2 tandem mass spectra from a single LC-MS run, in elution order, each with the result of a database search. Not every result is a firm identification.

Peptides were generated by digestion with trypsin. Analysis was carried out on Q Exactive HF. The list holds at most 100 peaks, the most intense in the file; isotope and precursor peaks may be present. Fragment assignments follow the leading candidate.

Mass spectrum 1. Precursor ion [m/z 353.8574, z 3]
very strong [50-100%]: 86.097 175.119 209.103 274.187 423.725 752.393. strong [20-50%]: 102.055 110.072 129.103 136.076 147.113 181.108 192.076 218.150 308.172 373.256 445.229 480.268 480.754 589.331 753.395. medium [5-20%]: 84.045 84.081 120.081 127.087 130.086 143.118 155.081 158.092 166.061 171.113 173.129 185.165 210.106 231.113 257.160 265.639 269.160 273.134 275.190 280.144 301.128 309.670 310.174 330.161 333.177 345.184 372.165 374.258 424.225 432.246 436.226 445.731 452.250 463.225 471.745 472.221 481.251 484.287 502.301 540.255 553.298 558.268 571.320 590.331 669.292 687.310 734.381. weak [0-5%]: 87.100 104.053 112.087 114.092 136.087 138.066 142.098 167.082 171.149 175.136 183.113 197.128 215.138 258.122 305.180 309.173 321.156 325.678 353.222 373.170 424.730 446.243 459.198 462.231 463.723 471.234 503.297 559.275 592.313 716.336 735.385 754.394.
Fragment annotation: none
Candidate sequences: unassigned

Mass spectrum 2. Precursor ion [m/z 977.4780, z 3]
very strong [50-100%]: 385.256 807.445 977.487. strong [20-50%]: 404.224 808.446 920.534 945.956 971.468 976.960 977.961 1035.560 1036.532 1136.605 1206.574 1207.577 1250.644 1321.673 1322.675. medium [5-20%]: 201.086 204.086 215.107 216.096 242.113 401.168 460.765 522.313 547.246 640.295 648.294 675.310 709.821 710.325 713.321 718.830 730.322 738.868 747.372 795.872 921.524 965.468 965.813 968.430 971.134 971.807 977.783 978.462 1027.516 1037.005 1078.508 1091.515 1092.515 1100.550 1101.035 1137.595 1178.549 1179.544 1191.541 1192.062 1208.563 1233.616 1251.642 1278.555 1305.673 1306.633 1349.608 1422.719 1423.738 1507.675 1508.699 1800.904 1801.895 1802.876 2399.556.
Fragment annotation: y3+ (385.256) | y4+ (522.313) | y7+ (807.445) | y7++ (404.224) | y8+ (920.534) | y8++ (460.765) | y9+ (1035.560) | y10+ (1136.605) | y11+ (1250.644) | y12+ (1321.673) | y13+ (1422.719) | y14++ (747.372) | y21++ (1100.550) | b2+ (201.086) | b4+ (401.168) | b7+ (730.322) | b10+ (1078.508) | b13+ (1349.608) | b13++ (675.310) | b14++ (718.830) | b15+ (1507.675) | y11-NH3+ (1233.616) | y14-NH3++ (738.868) | y20-H2O++ (1027.516) | b14-H2O++ (709.821) | b16-H2O++ (795.872) | p-H2O+++ (971.134) | p-NH3+++ (971.468) | int NT (216.096) | b14-H2O++ isotope (710.325) | y7+ isotope (808.446) | p-NH3+++ isotope (971.807) | y11+ isotope (1251.642) | y12+ isotope (1322.675)
Candidate sequences:
1) EAAEQ[+0.9840]SLKGYEAASATANTDLPSTHPIR isolated at M+1 - 90%